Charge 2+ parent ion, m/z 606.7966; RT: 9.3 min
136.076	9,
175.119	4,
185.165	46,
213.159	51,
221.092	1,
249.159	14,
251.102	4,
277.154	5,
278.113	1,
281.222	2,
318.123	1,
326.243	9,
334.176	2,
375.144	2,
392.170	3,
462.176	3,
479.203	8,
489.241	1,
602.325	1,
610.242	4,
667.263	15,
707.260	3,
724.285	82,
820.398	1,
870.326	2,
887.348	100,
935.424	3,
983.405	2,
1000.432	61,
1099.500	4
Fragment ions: 175.119 -> y1 +R; 392.170 -> y3 +GC[Carbamidomethyl]; 479.203 -> y4 +S; 610.242 -> y5 +M; 667.263 -> y6 +G; 724.285 -> y7 +G; 887.348 -> y8 +Y; 1000.432 -> y9 +I; 1099.500 -> y10 +V; 213.159 -> b2 +LV; 326.243 -> b3 +I; 318.123 -> y2-NH3; 375.144 -> y3-NH3; 462.176 -> y4-NH3; 707.260 -> y7-NH3; 870.326 -> y8-NH3; 983.405 -> y9-NH3; 185.165 -> a2; 221.092 -> int YG; 249.159 -> int IY-CO; 277.154 -> int IY; 278.113 -> int YGG; 334.176 -> int IYG; 136.076 -> imm. Y
Assignment: LVIYGGMSGC[Carbamidomethyl]R (0.99)
PTMs: carbamidomethylation on C10; Formula: C51H85N15O15S2; Calculated mass: 1211.5791 Da; Mass error: -0.4 ppm; Intensity explained: 97%; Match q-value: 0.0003; Measured neutral mass: 1211.579 Da; Order not fixed by the main ion series: G9-C10

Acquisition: The peptides come from proteins digested with trypsin. Acquired on Orbitrap Fusion Lumos.